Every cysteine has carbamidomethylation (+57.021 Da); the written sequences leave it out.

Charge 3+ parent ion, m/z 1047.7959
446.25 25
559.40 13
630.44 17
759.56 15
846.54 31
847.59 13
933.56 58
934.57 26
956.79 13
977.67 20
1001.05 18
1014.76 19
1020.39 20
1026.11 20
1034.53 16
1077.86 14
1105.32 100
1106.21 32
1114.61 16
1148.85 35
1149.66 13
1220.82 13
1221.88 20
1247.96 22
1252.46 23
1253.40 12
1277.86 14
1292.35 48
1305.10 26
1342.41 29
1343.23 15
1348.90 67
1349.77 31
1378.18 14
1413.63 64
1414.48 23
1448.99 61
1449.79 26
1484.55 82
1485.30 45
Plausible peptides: unidentified

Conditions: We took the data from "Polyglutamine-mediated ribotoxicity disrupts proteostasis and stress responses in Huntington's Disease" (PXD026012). Species listed for the study: Homo sapiens and Mus musculus. The sample: method: CID, ion trap MS/MS peak list (MaxQuant). Proteins were subjected to digestion with trypsin. Fragment masses are of low resolution, good to about 0.5 m/z.